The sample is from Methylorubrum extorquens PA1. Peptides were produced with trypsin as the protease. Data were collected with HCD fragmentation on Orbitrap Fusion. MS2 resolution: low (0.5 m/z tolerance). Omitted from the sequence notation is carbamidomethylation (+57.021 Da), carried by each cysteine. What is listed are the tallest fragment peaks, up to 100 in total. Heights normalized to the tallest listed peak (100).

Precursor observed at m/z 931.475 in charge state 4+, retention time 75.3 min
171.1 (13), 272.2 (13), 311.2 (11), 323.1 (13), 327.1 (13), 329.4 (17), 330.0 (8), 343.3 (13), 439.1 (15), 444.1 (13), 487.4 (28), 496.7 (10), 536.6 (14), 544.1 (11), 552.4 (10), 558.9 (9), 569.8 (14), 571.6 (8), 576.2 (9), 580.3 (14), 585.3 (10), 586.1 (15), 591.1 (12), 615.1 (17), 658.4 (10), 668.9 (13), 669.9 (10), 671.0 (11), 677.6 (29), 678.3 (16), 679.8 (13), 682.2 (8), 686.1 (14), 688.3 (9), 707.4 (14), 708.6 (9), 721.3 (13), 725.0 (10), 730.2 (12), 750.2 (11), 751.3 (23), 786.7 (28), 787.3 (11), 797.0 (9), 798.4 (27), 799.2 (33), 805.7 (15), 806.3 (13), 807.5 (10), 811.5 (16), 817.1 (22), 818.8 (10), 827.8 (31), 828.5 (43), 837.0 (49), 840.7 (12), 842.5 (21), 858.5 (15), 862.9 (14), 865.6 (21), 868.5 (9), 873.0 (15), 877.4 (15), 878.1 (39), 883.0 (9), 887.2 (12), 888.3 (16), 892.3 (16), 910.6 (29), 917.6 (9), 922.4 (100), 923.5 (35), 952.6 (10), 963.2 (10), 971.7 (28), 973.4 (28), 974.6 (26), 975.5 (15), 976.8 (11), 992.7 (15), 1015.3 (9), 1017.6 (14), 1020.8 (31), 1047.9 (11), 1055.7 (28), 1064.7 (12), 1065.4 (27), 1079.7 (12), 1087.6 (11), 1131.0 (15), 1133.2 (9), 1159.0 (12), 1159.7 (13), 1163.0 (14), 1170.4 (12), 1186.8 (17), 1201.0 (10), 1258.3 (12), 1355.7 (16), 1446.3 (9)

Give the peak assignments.
343.3 y3 | 444.1 y4 | 658.4 y6 | 973.4 y9 | 1087.6 y10 | 976.8 y20 2+ | 580.3 b5 | 837.0 b16 2+ | 922.4 b18 2+ | 971.7 b19 2+ | 1020.8 b20 2+ | 1064.7 b21 2+ | 858.5 y8-H2O

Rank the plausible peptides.
EVTHLTGRTDDGAFATVAVVSPGSPVANPAFDVTPAR
Match confidence: near certain